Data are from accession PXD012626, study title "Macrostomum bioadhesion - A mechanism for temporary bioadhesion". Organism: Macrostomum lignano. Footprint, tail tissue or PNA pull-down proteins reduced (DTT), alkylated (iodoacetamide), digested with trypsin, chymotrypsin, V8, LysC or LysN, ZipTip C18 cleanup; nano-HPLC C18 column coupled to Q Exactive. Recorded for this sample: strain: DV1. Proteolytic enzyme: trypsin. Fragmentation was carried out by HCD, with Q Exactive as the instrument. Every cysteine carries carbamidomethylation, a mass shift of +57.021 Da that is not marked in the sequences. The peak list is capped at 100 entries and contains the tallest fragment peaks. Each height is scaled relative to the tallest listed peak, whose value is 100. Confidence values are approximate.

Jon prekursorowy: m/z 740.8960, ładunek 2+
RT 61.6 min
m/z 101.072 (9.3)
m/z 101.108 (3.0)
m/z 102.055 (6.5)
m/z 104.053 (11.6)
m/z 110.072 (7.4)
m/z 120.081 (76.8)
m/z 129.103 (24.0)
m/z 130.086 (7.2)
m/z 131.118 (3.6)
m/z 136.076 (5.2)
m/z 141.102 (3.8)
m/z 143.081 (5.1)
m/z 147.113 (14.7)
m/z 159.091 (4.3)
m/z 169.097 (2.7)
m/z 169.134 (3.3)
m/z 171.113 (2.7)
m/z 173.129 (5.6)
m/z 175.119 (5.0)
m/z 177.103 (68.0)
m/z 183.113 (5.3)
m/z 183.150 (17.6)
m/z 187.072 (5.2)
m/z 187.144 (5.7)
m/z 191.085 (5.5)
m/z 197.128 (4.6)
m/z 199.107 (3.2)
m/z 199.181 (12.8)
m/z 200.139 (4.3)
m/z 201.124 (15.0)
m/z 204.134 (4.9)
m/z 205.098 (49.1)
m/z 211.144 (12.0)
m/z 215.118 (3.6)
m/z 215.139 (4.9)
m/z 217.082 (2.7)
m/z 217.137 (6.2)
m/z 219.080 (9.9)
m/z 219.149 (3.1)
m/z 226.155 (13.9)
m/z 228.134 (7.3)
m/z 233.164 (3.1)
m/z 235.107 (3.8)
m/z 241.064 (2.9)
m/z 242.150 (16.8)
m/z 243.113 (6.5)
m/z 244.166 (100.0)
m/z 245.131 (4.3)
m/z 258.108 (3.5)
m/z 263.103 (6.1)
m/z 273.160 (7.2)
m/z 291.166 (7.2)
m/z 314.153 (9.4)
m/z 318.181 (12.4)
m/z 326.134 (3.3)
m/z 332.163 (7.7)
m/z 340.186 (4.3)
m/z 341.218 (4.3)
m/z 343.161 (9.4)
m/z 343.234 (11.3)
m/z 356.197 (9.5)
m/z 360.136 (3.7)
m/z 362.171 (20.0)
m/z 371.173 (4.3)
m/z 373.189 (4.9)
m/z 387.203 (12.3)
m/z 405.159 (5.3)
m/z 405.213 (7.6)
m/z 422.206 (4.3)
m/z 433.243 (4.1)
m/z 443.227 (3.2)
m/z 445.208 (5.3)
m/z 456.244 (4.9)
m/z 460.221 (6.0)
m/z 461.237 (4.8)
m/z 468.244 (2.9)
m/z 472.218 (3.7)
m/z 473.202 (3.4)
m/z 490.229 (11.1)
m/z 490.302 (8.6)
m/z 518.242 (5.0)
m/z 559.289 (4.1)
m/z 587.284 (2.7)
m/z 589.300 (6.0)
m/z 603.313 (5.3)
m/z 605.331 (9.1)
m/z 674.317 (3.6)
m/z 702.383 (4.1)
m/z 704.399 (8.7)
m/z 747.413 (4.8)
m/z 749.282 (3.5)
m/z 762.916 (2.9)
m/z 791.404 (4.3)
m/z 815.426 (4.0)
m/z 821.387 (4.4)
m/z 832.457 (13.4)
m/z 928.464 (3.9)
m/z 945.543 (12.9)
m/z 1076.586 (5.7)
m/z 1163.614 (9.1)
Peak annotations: y1 (147.11), y2 (244.17), y3 (343.23), y4 (490.30), y5 (605.33), y6 (704.40), y7 (832.46), y8 (945.54), y9 (1076.59), y10 (1163.61), b2 (205.10), b3 (318.18), b4 (405.21), y1-18 (129.10), y1-17 (130.09), y2-18 (226.16), y7-17 (815.43), b4-18 (387.20), b5-18 (518.24), a2 (177.10), int(VP-28) (169.13), int(LS-28) (173.13), int(LS-18) (183.11), int(SM-28) (191.09), int(VP) (197.13), int(QV-28) (200.14), int(LS) (201.12), int(ML-28) (217.14), int(SM) (219.08), int(QV) (228.13), int(DF-28) (235.11), int(LQ) (242.15), int(ML) (245.13), int(DF) (263.10), int(LSM-18) (314.15), int(LSM) (332.16), int(LQV) (341.22), int(QVD) (343.16), int(VDF) (362.17), int(MLQ) (373.19), int(LQVD) (456.24), int(SMLQ) (460.22), int(VDFV) (461.24), int(QVDF) (490.23), imm. Q (101.07), imm. K (101.11), imm. M (104.05), imm. F (120.08)
Call: GFLSMLQVDFVPK (prob. 99%)
Formula: C70H109N15O18S
Bond coverage: 11 of 12
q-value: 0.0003
Measured neutral mass: 1479.777 Da
Order not fixed by the main ion series: G1-F2